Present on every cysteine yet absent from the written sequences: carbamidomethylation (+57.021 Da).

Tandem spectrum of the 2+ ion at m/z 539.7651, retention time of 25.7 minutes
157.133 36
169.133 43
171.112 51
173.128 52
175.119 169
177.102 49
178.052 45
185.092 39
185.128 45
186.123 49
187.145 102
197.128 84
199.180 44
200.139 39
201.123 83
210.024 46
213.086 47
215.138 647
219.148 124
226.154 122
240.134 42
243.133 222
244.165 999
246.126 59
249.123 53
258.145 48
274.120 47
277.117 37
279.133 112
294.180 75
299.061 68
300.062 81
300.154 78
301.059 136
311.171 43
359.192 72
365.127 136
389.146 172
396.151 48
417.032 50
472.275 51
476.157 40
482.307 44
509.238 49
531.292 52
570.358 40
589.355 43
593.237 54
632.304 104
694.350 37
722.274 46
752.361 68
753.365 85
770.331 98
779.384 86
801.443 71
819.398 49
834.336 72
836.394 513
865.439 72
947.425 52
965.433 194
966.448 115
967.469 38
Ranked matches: {"LEGFCIDPK": "99%"}
Modifications: only the fixed ones
Molecular formula: C48H75N11O15S
Theoretical neutral mass: 1077.5165 Da
Mass error: -0.8 ppm
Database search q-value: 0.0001
Observed mass: 1077.516 Da
Peak assignments: 244.165: y(2)+ | 215.138: a(2)+ | 836.394: y(7)+ | 243.133: b(2)+ | 965.433: y(8)+ | 389.146: int. CID | 365.127: int. GFC | 226.154: y(2)-H2O+ | 632.304: y(5)+ | 779.384: y(6)+ | 300.154: b(3)+ | 359.192: y(3)+ | 246.126: int. CI-CO | 947.425: y(8)-H2O+ | 472.275: y(4)+ | 274.120: int. CI | 213.086: int. DP | 185.092: int. DP-CO

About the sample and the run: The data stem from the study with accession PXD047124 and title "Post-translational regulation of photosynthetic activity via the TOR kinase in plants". Species: Nicotiana benthamiana. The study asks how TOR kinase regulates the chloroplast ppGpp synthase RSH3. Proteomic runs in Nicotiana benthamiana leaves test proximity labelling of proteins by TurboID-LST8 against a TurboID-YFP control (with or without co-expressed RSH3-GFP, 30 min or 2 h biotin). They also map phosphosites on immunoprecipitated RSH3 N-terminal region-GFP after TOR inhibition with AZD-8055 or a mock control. Experimental condition: material: leaf; treatment: biotin labelling; extract: streptavidin enrichment of biotinylated proteins. Cleavage enzyme: trypsin. Acquisition details: instrument Q Exactive, fragmentation HCD.